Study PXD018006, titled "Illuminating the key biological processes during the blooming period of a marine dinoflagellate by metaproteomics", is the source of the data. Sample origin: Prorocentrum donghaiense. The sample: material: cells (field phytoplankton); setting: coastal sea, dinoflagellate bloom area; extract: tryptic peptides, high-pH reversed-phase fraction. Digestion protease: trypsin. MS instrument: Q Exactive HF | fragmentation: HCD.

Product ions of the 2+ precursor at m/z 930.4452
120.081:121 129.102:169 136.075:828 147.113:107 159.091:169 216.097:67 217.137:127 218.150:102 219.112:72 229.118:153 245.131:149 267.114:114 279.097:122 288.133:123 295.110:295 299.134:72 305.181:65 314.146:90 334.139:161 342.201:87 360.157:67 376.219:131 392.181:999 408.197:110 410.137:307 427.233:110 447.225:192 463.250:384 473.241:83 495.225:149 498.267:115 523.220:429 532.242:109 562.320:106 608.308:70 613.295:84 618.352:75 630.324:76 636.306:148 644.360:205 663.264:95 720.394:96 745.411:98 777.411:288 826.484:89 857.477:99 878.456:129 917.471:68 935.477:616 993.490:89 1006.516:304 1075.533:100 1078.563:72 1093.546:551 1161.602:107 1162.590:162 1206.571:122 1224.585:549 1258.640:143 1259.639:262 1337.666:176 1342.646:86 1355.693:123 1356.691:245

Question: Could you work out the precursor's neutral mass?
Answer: Mass (neutral) 1858.876 Da, computed as (m/z − 1.00728) × 2.

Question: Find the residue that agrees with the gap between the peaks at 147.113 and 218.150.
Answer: A residue mass of 71.037, that of alanine (A), matches the observed gap of 71.037.

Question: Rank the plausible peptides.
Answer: LDYMIMSAGTGGTVSGTAK
Conf.: high, 99%
Competing matches: none found

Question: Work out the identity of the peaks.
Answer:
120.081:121[unknown] 129.102:169[y1-H2O] 136.075:828[immonium Y] 147.113:107[y1] 159.091:169[unknown] 216.097:67[int(SAG)] 217.137:127[int(MI-CO)] 218.150:102[y2] 219.112:72[unknown] 229.118:153[b2] 245.131:149[int(MI)] 267.114:114[int(YM-CO)] 279.097:122[int(DY)] 288.133:123[unknown] 295.110:295[int(YM)] 299.134:72[unknown] 305.181:65[unknown] 314.146:90[unknown] 334.139:161[unknown] 342.201:87[unknown] 360.157:67[unknown] 376.219:131[y4] 392.181:999[b3] 408.197:110[int(YMI)] 410.137:307[int(DYM)] 427.233:110[unknown] 447.225:192[unknown] 463.250:384[y5] 473.241:83[unknown] 495.225:149[a4] 498.267:115[unknown] 523.220:429[b4] 532.242:109[unknown] 562.320:106[y6] 608.308:70[a5] 613.295:84[unknown] 618.352:75[unknown] 630.324:76[unknown] 636.306:148[b5] 644.360:205[unknown] 663.264:95[unknown] 720.394:96[y8] 745.411:98[unknown] 777.411:288[y9] 826.484:89[unknown] 857.477:99[unknown] 878.456:129[y10] 917.471:68[y11-H2O] 935.477:616[y11] 993.490:89[unknown] 1006.516:304[y12] 1075.533:100[y13-H2O] 1078.563:72[unknown] 1093.546:551[y13] 1161.602:107[unknown] 1162.590:162[unknown] 1206.571:122[y14-H2O] 1224.585:549[y14] 1258.640:143[unknown] 1259.639:262[unknown] 1337.666:176[y15] 1342.646:86[unknown] 1355.693:123[unknown] 1356.691:245[unknown]

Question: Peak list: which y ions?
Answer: y1, y2, y4, y5, y6, y8, y9, y10, y11, y12, y13, y14 and y15.

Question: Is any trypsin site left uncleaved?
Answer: Zero missed sites.